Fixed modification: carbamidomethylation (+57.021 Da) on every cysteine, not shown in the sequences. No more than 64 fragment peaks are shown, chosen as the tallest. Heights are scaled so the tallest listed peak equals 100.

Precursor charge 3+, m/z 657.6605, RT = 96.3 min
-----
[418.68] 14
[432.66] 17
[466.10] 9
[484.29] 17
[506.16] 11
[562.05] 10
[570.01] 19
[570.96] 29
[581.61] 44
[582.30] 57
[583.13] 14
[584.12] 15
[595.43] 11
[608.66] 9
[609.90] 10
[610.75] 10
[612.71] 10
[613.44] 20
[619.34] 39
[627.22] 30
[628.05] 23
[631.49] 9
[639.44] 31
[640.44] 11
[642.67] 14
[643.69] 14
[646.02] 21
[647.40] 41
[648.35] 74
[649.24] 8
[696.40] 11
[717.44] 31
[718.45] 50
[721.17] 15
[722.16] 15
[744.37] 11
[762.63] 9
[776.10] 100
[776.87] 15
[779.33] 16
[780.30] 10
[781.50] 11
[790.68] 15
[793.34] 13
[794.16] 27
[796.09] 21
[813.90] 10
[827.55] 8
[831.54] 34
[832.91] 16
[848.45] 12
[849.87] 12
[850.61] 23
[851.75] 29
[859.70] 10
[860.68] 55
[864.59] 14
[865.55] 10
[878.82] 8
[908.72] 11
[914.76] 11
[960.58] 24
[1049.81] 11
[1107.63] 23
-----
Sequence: DK[+8.0142]EAQHFFELAYPTMK[+8.0142]
Certainty: confident
Precursor mass error: +0.9 ppm | Intensity explained: 26% | Bond coverage: 10 of 15 | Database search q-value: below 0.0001 | Organism: Staphylococcus aureus | Residues whose order the peaks leave open: D1-K2, A4-Q5, P13-K16
Matched peaks: 484.29 is y4 | 570.96 is b9²⁺ | 647.40 is y5 | 696.40 is y11²⁺ | 717.44 is b6 | 718.45 is y6 | 744.37 is b12²⁺ | 796.09 is y13²⁺ | 831.54 is y7 | 860.68 is y14²⁺ | 960.58 is y8 | 1107.63 is y9

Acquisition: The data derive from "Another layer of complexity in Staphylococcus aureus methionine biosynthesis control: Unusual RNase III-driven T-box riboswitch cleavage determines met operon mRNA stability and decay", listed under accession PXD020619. The sample originates from Staphylococcus aureus subsp. aureus str. Newman. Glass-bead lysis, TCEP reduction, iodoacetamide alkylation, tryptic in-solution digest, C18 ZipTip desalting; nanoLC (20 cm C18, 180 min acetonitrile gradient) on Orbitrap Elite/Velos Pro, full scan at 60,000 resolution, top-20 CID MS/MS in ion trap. The proteins had been digested by trypsin. MS2 fragmentation method: CID. MS2 resolution: low (0.5 m/z tolerance).